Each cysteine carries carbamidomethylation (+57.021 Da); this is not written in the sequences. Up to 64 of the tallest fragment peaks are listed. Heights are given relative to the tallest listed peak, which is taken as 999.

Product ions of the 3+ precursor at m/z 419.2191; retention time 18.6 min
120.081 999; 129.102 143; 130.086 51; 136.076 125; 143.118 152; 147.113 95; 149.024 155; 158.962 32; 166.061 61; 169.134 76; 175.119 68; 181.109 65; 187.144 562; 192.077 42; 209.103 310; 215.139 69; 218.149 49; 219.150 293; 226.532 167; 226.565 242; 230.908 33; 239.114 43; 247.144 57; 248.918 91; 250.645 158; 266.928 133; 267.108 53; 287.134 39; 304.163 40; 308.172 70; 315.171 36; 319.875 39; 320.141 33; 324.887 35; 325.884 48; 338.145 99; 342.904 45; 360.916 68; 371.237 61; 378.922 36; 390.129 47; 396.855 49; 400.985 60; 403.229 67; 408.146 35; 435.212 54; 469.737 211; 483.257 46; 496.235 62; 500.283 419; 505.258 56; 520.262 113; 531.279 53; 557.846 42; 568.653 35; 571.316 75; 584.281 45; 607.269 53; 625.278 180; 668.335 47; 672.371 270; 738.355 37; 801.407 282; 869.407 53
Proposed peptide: FVAHETAPVRE [99%]
Chemical formula: C56H86N16O17
Calculated monoisotopic mass: 1254.6357 Da
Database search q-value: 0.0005
Specificity: one end was not made by the enzyme
Residues the ladder does not order: F1-V2, R10-E11
Peaks accounted for: 120.081 = imm(F); 181.109 = int AH-28; 209.103 = int AH; 219.150 = a2; 239.114 = int HE-28; 247.144 = b2; 250.645 = y4^2; 267.108 = int HE; 287.134 = y2-17; 304.163 = y2; 308.172 = int VAH; 338.145 = int AHE; 403.229 = y3; 469.737 = y8^2; 483.257 = y4-17; 500.283 = y4; 505.258 = y9^2; 571.316 = y5; 584.281 = b5; 672.371 = y6; 738.355 = b7-18; 801.407 = y7

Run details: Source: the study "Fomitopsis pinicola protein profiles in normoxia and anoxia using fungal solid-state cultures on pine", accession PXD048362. Organism: Fomitopsis pinicola. Protease used: trypsin. The measurements were made on Orbitrap Exploris 480.